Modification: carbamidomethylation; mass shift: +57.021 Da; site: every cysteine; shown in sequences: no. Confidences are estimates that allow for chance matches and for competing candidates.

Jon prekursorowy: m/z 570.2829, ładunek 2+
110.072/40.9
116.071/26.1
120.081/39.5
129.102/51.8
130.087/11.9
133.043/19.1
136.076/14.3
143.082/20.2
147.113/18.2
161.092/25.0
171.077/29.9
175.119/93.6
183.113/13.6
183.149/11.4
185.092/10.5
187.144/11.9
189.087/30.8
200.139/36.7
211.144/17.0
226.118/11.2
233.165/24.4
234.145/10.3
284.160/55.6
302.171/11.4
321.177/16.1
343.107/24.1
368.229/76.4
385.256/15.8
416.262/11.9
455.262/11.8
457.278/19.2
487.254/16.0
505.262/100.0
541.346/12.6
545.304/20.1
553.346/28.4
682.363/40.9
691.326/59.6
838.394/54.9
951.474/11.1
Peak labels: y5 505.262, y7 691.326, b3-H2O 284.160, y8 838.394, y1-H2O 129.102, imm F 120.081, b2 189.087, b2-H2O 171.077, a2 161.092, y1 147.113, y3 321.177, y5-H2O 487.254, y1-NH3 130.087, b3 302.171, y9 951.474, int. PS 185.092, y2 234.145
Leading candidate: STLFGEPSSSK (0.99)
Modified residues: none | Formula: C49H78N12O19 | Calculated mass: 1138.5506 Da | Precursor error: +0.6 ppm | Intensity explained: 48% | Cleavages seen: 7 of 10 | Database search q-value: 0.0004 | Precursor neutral mass: 1138.551 Da

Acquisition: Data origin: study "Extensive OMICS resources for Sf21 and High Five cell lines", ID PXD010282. The study covers Spodoptera frugiperda and Trichoplusia ni. For digestion, trypsin was used. Note that fragments of known charge are reported as if singly charged.